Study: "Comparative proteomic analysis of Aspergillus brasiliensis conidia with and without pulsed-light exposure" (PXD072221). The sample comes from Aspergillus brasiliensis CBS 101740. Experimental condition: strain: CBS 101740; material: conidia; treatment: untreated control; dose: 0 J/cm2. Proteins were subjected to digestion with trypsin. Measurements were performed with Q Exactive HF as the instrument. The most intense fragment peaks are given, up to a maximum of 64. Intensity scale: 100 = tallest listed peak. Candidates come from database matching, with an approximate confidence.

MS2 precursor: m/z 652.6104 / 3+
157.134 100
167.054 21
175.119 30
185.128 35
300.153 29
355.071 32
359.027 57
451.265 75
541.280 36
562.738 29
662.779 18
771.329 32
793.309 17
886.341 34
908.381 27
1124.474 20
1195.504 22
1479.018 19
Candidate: ALDAC(+57.02)TEASEHDDGTHAR, near certain
Modified residues: carbamidomethylation on C5
Chemical formula: C76H118N26O33S
Calculated monoisotopic mass: 1954.8075 Da
Precursor error: +0.9 ppm
Matched intensity: 68%
Backbone bonds with an ion: 10 of 17
Measured neutral mass: 1954.809 Da
Peak annotations: y_1 +R = 175.119, y_5 = 541.280, y_7 +DD = 771.329, y_8 +H = 908.381, y_10 +SE = 1124.474, y_10^2+ = 562.738, y_11 +A = 1195.504, y_12^2+ +E = 662.779, y_14^2+ +C(+57.02)T = 793.309, y_16^2+ +DA = 886.341, b_2 +AL = 185.128, b_3 +D = 300.153, a_2 = 157.134